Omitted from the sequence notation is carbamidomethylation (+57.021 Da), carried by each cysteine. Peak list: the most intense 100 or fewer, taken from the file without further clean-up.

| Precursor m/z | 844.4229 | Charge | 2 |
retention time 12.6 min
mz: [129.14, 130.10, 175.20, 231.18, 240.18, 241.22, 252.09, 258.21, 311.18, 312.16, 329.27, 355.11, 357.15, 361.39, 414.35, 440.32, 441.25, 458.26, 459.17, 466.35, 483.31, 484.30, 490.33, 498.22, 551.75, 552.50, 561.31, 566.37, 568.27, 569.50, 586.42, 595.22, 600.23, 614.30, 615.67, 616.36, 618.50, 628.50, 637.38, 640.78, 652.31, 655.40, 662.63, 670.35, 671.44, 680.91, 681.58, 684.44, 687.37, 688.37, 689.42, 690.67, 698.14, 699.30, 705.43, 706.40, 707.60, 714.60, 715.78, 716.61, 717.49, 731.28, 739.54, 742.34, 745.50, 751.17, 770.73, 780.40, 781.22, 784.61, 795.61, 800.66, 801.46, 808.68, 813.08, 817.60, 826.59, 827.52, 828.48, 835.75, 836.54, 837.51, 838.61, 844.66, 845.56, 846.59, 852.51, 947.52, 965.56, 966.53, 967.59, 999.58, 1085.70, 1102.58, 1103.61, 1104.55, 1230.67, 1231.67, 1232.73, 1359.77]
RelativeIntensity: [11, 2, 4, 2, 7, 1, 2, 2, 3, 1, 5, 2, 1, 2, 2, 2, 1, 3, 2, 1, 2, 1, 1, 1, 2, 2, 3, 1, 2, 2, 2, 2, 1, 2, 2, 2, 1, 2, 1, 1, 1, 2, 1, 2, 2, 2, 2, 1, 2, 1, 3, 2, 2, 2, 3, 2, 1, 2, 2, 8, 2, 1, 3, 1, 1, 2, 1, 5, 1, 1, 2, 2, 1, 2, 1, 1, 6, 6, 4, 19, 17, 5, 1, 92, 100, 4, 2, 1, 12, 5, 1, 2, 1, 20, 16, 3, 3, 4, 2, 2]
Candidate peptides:
  EKAEKHEFQAEVSR (high)
Monoisotopic mass: 1686.8325 Da; Precursor error: -0.8 ppm; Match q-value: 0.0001; Taxon: Exaiptasia diaphana
Ion assignments:
y1 175.20
b2-H2O 240.18
b2 258.21
b3-H2O 311.18
b3 329.27
y3 361.39
b4-H2O 440.32
b4 458.26
y8++ 483.31
y4 490.33
y9++ 551.75
y5 561.31
b5 586.42
y6 689.42
b6-H2O 705.43
p-H2O++ 835.75
b7 852.51
y8-H2O 947.52
y8 965.56
y8 isotope 966.53
b8 999.58
y9 1102.58
y9 isotope 1103.61
y10 1230.67
y11 1359.77

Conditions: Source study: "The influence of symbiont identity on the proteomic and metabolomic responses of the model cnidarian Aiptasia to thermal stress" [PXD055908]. The sample material stems from Exaiptasia diaphana. Recorded for this sample: material: host tissue fraction (symbionts removed). Proteolysis was carried out with trypsin. Instrument and fragmentation method: Orbitrap Fusion Lumos, HCD. Low-resolution MS/MS; allow 0.5 m/z on fragment masses.